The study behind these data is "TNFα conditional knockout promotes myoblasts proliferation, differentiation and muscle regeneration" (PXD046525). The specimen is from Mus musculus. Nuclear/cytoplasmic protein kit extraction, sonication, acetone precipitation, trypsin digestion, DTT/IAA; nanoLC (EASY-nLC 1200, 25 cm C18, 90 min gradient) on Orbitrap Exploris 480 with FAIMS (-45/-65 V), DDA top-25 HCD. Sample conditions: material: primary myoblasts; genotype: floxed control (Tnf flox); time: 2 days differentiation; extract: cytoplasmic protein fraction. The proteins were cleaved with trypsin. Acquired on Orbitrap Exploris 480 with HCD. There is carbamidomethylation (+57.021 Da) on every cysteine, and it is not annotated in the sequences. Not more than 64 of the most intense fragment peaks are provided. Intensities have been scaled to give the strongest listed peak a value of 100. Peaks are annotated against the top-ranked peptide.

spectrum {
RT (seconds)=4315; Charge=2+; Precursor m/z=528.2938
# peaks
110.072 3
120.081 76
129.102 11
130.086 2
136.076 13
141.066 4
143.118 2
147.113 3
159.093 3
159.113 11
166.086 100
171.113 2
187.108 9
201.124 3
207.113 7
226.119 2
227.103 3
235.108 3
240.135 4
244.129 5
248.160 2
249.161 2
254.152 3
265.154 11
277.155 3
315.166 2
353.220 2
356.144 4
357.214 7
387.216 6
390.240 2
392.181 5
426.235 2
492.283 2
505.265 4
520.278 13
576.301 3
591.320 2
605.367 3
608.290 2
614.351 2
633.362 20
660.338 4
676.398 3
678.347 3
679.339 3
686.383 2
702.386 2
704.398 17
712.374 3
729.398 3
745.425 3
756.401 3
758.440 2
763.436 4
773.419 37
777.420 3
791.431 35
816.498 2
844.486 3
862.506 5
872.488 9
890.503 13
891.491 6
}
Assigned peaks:
mz,ion
120.081,F immonium
136.076,Y immonium
159.113,internal-SV-CO
166.086,y1
187.108,internal-SV
226.119,b2-H2O
227.103,b2-NH3
244.129,b2
249.161,internal-LY-CO
265.154,y2
277.155,internal-LY
357.214,b3
387.216,b7-H2O 2+
390.240,internal-LYL
392.181,internal-DLY
492.283,a4
505.265,internal-DLYL
520.278,b4
605.367,a5
633.362,b5
686.383,b6-H2O
704.398,b6
763.436,a7
773.419,b7-H2O
791.431,b7
862.506,a8
872.488,b8-H2O
890.503,b8
Best candidate: KDLYLASVF (prob. 99%)
PTMs: none
Mass error: +3.0 ppm
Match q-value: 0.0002
From protein: Serpin H1 (Serpinh1, P19324)
Order not fixed by the main ion series: K1-D2